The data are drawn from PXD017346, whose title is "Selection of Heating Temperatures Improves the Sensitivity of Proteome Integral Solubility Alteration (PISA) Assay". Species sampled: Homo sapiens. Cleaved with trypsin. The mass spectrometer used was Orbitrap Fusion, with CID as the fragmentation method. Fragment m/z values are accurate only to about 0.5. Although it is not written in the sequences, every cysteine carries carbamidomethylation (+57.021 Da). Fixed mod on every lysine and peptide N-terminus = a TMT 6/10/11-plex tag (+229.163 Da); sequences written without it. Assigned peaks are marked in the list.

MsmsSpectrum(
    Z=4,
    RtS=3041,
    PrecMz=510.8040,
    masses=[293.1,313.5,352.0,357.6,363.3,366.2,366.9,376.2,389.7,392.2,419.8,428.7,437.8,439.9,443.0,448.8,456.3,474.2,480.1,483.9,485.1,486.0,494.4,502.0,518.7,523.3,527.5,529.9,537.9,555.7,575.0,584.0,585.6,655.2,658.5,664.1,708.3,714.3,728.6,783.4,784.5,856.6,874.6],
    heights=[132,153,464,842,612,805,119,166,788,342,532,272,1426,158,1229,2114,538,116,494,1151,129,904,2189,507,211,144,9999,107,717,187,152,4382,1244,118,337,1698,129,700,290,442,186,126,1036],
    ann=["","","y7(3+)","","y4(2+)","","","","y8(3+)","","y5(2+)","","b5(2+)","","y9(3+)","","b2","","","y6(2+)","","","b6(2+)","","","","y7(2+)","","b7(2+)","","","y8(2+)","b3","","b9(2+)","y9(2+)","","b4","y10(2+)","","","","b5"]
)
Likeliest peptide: LIEECISQIVLHK (near certain)
Modifications: only the fixed ones; Calculated monoisotopic mass: 2039.1855 Da; Mass error: +0.7 ppm; Bonds covered: 8 of 12; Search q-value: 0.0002; Residues the ladder does not order: L1-I2, V10-K13